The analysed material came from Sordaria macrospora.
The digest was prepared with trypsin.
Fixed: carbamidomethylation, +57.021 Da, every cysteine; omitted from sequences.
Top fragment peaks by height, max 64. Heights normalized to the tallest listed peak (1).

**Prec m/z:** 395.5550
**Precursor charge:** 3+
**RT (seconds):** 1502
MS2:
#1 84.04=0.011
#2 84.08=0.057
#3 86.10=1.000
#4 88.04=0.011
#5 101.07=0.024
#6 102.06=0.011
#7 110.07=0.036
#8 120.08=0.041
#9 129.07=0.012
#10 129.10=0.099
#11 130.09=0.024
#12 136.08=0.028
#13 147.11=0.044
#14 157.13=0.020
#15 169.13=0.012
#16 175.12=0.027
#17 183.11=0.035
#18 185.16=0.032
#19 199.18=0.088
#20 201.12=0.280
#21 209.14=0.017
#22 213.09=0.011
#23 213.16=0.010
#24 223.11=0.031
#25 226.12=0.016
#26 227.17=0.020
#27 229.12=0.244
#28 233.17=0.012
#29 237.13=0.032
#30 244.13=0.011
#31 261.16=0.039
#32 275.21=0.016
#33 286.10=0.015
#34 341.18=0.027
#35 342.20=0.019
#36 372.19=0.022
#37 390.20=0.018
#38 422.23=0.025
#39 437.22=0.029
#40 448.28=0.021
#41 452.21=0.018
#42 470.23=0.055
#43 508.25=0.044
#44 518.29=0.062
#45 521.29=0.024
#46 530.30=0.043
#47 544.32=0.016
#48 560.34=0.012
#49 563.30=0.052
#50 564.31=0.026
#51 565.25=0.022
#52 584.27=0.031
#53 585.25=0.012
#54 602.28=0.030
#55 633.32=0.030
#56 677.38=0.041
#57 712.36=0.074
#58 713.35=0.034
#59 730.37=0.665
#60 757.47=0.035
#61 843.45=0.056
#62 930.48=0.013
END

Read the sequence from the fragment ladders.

The precursor m/z of 395.5550 at charge 3+ translates to a neutral mass of 1183.643 Da.

The y series goes from the C-terminus, and its starting value is water plus a proton (19.018):
y1 147.11: +128.09 = K
y2 261.16: +114.05 = N
y3 390.20: +129.04 = E
y4 518.29: +128.09 = K
y5 633.32: +115.03 = maybe D
y6 730.37: +97.05 = P
End of the y ladder to MH+: 454.28 = an unread stretch

b series from the N-terminal end, starting value H+ (1.007):
b2 229.12: +228.11 = a gap that fits D + L/I, or E + V, or M + P (order open)
b3 342.20: +113.08 = L/I

Across the two ladders, b 342.20 to the complement of y 730.37: 113.09 = L/I

These steps get as far as (228.11 Da)LLP(115.03 Da)KENK, leaving the gaps open. Leu and Ile weigh the same, so both are written L.

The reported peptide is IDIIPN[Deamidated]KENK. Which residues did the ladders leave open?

228.11 = ID (calculated 228.111)
115.03 = N[Deamidated] (calculated 115.027)
Total: 1183.645 Da calculated, 1183.643 Da from the precursor.

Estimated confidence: very strong
Ion assignments:
ion	m/z
y1 +K	147.11
y2 +N	261.16
y3 +E	390.20
y4 +K	518.29
y5 +N[Deamidated]	633.32
y6 +P	730.37
y7++ +I	422.23
b2 +ID	229.12
b3 +I	342.20
y1-H2O	129.10
y1-NH3	130.09
y2-NH3	244.13
y3-H2O	372.19
y6-H2O	712.36
y6-NH3	713.35
a2	201.12
internal II-CO	199.18
internal PN[Deamidated]	213.09
internal II	227.17
internal PN[Deamidated]K	341.18
internal PN[Deamidated]KE	470.23
internal PN[Deamidated]KEN	584.27
imm. E-H2O	84.04
imm. K-NH3	84.08
imm. L/I	86.10
imm. D	88.04
imm. E	102.06